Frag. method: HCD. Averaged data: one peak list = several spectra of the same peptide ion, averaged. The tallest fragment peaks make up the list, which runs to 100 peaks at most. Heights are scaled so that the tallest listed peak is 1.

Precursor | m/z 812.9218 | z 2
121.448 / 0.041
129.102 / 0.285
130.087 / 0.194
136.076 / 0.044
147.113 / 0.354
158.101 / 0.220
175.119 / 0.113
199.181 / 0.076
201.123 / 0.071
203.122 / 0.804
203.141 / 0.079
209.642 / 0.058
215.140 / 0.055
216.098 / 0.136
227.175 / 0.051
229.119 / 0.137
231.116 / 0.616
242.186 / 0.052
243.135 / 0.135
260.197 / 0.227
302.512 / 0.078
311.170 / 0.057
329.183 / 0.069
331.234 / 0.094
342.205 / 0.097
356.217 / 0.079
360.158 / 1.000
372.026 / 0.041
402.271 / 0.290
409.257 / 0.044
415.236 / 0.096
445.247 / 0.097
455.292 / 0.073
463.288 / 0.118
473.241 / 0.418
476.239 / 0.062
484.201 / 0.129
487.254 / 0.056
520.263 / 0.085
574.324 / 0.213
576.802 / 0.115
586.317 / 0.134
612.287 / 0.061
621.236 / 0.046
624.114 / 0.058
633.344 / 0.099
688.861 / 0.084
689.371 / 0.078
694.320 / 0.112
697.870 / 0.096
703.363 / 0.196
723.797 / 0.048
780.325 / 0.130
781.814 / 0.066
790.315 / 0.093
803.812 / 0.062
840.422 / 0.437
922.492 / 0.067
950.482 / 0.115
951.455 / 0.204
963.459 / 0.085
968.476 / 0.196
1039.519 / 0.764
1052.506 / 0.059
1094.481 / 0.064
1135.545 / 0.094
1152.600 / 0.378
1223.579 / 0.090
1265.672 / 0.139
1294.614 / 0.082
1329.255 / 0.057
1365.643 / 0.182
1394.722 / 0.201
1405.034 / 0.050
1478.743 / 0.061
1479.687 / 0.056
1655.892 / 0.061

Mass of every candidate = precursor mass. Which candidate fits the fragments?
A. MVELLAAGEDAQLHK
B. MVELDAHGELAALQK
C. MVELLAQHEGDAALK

Result: C, MVELLAQHEGDAALK.

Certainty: 0.99
Labelled peaks:
  129.102 y1-H2O
  130.087 y1-NH3
  147.113 y1
  199.181 internal LL-CO
  201.123 internal VE-CO
  203.122 a2
  215.140 internal EL-CO
  227.175 internal LL
  229.119 internal VE
  231.116 b2
  242.186 y2-H2O
  243.135 internal EL
  260.197 y2
  331.234 y3
  342.205 internal VEL
  356.217 internal ELL
  360.158 b3
  402.271 y4
  445.247 a4
  455.292 internal VELL
  473.241 b4
  476.239 y9-NH3^2
  520.263 y10^2
  574.324 y6
  576.802 y11^2
  586.317 b5
  612.287 b11^2
  633.344 y12^2
  688.861 y13-H2O^2
  689.371 y13-H2O^2 13C
  697.870 y13^2
  703.363 y7
  840.422 y8
  922.492 b8
  950.482 y9-H2O
  951.455 y9-NH3
  968.476 y9
  1039.519 y10
  1152.600 y11
  1223.579 b11
  1265.672 y12
  1294.614 b12
  1365.643 b13
  1394.722 y13
  1478.743 b14